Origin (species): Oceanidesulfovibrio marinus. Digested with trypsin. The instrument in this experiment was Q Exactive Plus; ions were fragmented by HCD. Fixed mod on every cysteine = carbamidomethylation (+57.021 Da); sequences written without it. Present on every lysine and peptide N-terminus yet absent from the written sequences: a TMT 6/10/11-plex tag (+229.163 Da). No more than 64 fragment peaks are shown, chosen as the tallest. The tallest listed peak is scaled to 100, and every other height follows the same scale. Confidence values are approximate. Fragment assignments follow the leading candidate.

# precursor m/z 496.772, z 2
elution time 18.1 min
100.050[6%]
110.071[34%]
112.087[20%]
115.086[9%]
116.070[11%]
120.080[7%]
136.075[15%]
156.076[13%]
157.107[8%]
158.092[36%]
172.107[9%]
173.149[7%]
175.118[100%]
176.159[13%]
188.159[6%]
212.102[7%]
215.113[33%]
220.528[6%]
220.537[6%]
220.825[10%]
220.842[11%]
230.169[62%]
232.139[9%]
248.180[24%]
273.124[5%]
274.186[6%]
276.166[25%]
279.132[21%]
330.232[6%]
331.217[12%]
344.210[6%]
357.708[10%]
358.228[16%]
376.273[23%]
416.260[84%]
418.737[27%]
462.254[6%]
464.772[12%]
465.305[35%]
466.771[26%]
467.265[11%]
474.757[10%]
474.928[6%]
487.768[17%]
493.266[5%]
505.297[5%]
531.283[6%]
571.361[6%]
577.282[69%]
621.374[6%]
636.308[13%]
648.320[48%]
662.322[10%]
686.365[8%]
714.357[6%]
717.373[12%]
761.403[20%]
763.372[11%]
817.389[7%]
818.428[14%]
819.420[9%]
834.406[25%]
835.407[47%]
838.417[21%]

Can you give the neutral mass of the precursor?
991.529 Da, found by subtracting 1.00728 from the m/z and multiplying the difference by 2.

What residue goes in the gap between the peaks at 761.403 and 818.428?
The interval measures 57.025 and matches glycine (G), residue mass 57.021.

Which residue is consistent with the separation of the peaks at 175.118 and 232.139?
Gap: 57.021 | Match: glycine (G) | Residue mass: 57.021

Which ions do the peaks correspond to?
mz,ion
175.118,y1
232.139,y2
416.260,y4
531.283,y5
662.322,y6
331.217,b1
462.254,b2
577.282,b3
648.320,b4
761.403,b5
818.428,b6
157.107,y1-H2O
158.092,y1-NH3
215.113,y2-NH3
487.768,parent-H2O 2+
112.087,Imm-R-NH3
230.169,cleaved tag

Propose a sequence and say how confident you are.
#1 TMDAIGR	very strong, 99%

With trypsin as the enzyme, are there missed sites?
No.